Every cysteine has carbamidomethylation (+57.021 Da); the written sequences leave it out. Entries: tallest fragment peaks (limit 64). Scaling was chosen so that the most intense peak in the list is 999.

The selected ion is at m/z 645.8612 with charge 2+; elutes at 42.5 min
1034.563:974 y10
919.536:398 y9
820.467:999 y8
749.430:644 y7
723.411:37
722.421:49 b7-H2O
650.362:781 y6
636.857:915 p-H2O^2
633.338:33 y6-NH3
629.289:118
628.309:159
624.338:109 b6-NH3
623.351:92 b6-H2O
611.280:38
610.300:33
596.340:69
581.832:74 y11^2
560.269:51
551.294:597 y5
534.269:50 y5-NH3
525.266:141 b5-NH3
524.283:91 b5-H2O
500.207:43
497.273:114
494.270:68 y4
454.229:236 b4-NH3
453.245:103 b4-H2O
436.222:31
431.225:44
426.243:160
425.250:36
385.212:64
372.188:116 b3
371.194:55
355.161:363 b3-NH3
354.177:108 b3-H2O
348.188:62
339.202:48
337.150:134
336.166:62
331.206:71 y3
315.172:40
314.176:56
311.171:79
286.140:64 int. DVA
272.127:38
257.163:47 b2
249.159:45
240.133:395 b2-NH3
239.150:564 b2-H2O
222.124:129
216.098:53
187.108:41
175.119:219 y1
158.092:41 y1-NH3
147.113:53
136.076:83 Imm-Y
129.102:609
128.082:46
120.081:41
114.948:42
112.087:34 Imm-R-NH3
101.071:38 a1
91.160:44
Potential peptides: {"QKDVAVVGYGVR": "99%"}
Modifications: none | Formula: C57H95N17O17 | Precursor error: -1.0 ppm | Matched intensity: 76% | Bonds covered: 10 of 11 | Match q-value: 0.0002 | From protein: Alpha-2-macroglobulin family N-region (PBR_0909, D8DVA9) | Residues: 1099-1110

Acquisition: Species: Segatella baroniae B14. Recorded for this sample: strain: B14; material: cells; medium: M2-B. Proteins were subjected to digestion with trypsin. The fragmentation method was HCD, and the measurements were made on Q Exactive HF.